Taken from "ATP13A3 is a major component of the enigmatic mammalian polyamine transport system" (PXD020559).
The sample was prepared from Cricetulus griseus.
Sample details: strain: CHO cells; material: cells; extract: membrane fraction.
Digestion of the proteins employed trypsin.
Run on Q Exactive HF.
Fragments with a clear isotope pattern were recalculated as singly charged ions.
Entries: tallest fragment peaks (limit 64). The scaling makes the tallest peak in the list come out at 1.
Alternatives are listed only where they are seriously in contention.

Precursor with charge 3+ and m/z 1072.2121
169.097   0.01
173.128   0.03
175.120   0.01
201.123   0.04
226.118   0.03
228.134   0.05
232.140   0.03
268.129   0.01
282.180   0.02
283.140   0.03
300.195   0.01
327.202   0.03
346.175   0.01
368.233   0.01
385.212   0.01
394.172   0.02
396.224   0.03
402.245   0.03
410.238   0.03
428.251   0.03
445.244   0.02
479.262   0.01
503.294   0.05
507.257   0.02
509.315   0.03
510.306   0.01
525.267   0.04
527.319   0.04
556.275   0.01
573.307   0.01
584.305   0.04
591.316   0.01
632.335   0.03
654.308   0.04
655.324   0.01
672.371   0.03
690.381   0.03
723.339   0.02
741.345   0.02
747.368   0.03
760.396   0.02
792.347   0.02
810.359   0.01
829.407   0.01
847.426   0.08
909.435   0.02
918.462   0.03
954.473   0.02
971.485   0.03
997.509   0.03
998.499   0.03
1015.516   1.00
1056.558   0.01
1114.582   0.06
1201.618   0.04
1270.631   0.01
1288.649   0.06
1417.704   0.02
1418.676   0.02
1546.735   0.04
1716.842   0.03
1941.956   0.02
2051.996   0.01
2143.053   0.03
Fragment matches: y1 +R 175.120, y2 +G 232.140, y4 +GL 402.245, y5 +T 503.294, y6 +E 632.335, y7 +Q 760.396, y8 +S 847.426, y9 +A 918.462, y10 +P 1015.516, y11 +V 1114.582, y12 +S 1201.618, y13 +S 1288.649, y14 +E 1417.704, y15 +E 1546.735, y17 +GL 1716.842, y19 +PQ 1941.956, y19(2+) 971.485, b2 +TV 201.123, b3 +V 300.195, b4 +Q 428.251, b5 +V 527.319, b6 +Y 690.381, y10-18 997.509, y10-17 998.499, y13-18 1270.631, y20-18 2051.996, b3-18 282.180, b4-18 410.238, b6-18 672.371, a2 173.128, int(PA) 169.097, int(QP) 226.118, int(VQ) 228.134, int(PQG) 283.140, int(VVQ) 327.202, int(VAQP) 396.224, int(PQGLE) 525.267, int(PTSVAQ) 584.305, int(PQGLEE) 654.308
Candidate sequences:
1. TVVQVYPTSVAQPQGLEESSVPASQETGLGR [near certain]
Theoretical neutral mass: 3213.6154 Da; Cleavages seen: 21 of 30; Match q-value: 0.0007